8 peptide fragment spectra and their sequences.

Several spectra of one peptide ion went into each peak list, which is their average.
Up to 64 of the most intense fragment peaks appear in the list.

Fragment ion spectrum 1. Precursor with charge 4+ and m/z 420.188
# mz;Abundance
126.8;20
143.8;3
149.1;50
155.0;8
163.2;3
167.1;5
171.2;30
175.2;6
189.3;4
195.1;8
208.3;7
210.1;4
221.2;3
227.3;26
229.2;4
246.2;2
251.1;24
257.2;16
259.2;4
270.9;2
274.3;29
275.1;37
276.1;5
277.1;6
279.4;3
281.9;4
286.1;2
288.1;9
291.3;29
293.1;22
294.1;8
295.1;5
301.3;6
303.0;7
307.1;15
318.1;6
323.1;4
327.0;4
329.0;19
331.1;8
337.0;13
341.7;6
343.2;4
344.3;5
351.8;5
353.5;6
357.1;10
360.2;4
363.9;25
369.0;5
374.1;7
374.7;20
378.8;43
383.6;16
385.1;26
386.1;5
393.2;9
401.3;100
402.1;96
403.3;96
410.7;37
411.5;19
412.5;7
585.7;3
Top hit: HASDSSSVSGSSADEVR (confidence 0.99)
Labelled peaks:
175.2 y1
257.2 y2-NH3
274.3 y2
293.1 b6++
337.0 b7++
393.2 b4-H2O
410.7 y8++

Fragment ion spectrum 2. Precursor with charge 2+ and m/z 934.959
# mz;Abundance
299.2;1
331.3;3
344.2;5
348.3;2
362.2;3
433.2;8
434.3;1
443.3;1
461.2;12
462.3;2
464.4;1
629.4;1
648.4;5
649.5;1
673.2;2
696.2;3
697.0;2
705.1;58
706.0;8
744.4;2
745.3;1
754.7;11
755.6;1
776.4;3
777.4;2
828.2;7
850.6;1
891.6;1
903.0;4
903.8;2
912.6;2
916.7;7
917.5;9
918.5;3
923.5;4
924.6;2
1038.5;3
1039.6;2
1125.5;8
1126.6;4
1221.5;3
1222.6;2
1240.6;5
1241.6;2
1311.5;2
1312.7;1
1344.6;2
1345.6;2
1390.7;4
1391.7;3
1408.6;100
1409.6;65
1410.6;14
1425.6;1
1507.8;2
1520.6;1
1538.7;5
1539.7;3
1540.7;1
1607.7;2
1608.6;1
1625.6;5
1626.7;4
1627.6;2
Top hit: ITFVPADSDFQGM[+15.9949]LSPK (confidence 0.99)
Labelled peaks:
331.3 y3
344.2 b3-H2O
362.2 b3
433.2 a4
461.2 b4
648.4 y6
649.5 y6 isotope
705.1 y13++
744.4 b7
754.7 y14++
776.4 y7
828.2 y15++
923.5 y8
924.6 y8 isotope
1038.5 y9
1039.6 y9 isotope
1125.5 y10
1126.6 y10 isotope
1221.5 b11
1240.6 y11
1241.6 y11 isotope
1311.5 y12
1312.7 y12 isotope
1390.7 y13-H2O
1408.6 y13
1409.6 y13 isotope
1425.6 b13
1538.7 b14
1539.7 b14 isotope
1625.6 b15
1626.7 b15 isotope

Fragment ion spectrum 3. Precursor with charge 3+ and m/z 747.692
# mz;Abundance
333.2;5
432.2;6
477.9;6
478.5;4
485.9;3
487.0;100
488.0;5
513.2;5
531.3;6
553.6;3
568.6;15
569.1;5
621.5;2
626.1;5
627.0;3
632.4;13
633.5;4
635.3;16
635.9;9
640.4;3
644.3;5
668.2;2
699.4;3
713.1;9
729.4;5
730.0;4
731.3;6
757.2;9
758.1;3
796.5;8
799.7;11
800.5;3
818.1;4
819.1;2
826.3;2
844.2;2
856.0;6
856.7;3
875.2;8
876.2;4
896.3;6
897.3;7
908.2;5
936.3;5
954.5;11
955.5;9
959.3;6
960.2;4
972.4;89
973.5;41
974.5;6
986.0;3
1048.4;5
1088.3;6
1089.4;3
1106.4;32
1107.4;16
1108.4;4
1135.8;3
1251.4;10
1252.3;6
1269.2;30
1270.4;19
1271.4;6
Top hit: GSRSEVWAVYDEETLALC[+57.0215]R (confidence 0.90)
Labelled peaks:
487.0 b9++
568.6 b10++
632.4 y5
633.5 y5 isotope
635.3 y10++
897.3 b16++
972.4 b9
973.5 b9 isotope
1106.4 y9
1107.4 y9 isotope
1251.4 y10-H2O
1252.3 y10-H2O isotope

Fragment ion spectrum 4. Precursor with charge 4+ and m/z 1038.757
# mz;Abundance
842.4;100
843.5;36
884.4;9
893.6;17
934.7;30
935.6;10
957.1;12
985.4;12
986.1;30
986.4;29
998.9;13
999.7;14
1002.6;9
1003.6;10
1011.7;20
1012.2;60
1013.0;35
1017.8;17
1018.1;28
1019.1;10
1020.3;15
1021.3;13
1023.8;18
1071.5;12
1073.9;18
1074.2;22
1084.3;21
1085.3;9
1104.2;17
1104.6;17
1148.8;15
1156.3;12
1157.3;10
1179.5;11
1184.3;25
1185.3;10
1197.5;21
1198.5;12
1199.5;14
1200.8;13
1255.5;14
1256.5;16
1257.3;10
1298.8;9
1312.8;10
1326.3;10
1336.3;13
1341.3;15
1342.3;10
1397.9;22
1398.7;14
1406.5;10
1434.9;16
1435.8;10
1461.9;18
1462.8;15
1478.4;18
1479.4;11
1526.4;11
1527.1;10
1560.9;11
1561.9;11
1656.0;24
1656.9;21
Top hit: GSLGAEQQLSLISGC[+57.0215]GNLAEAVEGAMHIQEC[+57.0215]VPENLELK (confidence 0.90)
Labelled peaks:
842.4 y7
843.5 y7 isotope
884.4 b9
934.7 y16++
1179.5 b12-H2O
1184.3 y21++
1197.5 b12
1198.5 b12 isotope
1326.3 y24++
1434.9 y26++
1461.9 b29++
1478.4 y27++
1656.0 b32++

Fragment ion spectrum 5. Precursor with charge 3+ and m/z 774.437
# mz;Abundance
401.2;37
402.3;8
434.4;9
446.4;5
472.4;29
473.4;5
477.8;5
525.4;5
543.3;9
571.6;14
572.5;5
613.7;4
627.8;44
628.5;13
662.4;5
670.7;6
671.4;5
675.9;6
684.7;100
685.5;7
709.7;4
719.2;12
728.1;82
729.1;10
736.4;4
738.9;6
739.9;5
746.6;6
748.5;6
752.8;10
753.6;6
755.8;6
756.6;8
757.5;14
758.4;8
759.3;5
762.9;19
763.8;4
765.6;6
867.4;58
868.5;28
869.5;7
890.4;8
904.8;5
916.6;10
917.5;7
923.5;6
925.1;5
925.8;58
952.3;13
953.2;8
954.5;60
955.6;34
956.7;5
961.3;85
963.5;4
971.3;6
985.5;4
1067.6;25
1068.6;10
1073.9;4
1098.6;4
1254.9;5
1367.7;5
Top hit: LRPFLSQLGEILSPNLAAPER (confidence 0.99)
Labelled peaks:
401.2 y3
402.3 y3 isotope
434.4 y8++
472.4 y4
473.4 y4 isotope
477.8 y9++
543.3 y5
571.6 b10++
627.8 b11++
684.7 b12++
719.2 b13-H2O++
728.1 b13++
867.4 y8
868.5 y8 isotope
916.6 b17-H2O++
925.8 b17++
952.3 b18-H2O++
954.5 y9
961.3 b18++
1067.6 y10
1068.6 y10 isotope
1367.7 b12

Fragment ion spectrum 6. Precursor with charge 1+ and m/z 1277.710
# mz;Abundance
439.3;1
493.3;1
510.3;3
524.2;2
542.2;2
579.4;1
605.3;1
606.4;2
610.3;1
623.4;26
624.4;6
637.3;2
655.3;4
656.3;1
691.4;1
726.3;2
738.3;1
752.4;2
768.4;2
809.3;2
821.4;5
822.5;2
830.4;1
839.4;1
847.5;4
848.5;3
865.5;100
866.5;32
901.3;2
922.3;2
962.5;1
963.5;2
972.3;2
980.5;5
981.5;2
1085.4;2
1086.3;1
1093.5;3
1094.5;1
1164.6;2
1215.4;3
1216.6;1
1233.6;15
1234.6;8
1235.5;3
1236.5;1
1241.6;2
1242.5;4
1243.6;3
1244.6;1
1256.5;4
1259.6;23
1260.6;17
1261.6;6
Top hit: LALDIEIATYR (confidence 0.99)
Labelled peaks:
623.4 y5
624.4 y5 isotope
821.4 b8-H2O
865.5 y7
866.5 y7 isotope
980.5 y8
981.5 y8 isotope
1259.6 parent-H2O

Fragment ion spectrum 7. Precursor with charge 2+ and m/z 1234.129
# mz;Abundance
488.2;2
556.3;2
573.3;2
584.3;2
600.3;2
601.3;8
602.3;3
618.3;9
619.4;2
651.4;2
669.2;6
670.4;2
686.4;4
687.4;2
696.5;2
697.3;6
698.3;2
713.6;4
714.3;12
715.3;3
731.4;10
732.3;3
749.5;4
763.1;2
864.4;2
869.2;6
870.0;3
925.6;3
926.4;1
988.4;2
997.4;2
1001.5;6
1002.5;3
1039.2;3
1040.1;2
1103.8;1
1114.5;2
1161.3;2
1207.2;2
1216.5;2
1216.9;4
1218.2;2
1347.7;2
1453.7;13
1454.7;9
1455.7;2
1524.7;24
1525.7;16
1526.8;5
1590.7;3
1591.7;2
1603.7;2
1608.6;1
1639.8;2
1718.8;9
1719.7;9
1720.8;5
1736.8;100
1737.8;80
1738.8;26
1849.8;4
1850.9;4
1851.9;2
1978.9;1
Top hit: NFENLIPDAPELIHDFLVNEK (confidence 0.99)
Labelled peaks:
601.3 b5-NH3
618.3 b5
619.4 b5 isotope
714.3 b6-NH3
715.3 b6-NH3 isotope
731.4 b6
749.5 y6
864.4 y7
869.2 y15++
997.4 b9-NH3
1001.5 y8
1002.5 y8 isotope
1039.2 y18++
1453.7 y12
1454.7 y12 isotope
1524.7 y13
1525.7 y13 isotope
1718.8 b15
1719.7 b15 isotope
1736.8 y15
1737.8 y15 isotope
1849.8 y16
1850.9 y16 isotope

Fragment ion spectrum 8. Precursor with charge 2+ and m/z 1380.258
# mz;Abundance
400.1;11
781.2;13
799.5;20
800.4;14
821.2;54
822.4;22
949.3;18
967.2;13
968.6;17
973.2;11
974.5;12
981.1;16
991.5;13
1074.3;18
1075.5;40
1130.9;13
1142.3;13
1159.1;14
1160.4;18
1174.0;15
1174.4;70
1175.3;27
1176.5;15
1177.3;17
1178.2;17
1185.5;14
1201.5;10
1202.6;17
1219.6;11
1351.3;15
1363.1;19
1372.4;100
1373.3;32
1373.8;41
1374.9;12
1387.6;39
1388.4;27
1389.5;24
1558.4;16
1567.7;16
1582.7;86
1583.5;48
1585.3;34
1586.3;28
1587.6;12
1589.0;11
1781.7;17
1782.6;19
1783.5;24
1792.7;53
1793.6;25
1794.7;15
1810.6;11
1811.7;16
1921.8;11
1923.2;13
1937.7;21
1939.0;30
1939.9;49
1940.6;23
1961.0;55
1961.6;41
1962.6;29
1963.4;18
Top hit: LLEGSLGEPAPLPLPTPQQPPAGVPQR (confidence 0.90)
Labelled peaks:
400.1 y3
781.2 b8-H2O
799.5 b8
821.2 y8
949.3 y9 or b10-H2O
967.2 b10
981.1 y19++
1074.3 y21++
1174.0 y23++
1174.4 y11
1175.3 y11 isotope
1177.3 b12
1202.6 y24++
1372.4 y13
1373.3 y13 isotope
1387.6 b14
1388.4 b14 isotope
1567.7 b16-H2O
1582.7 y15
1583.5 y15 isotope
1792.7 y17
1793.6 y17 isotope
1810.6 b18
1921.8 b19-NH3
1939.0 b19
1961.0 y19

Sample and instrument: The sample was sourced from Rattus norvegicus. Precursor fragmentation: CID. Fragment m/z values are accurate only to about 0.5.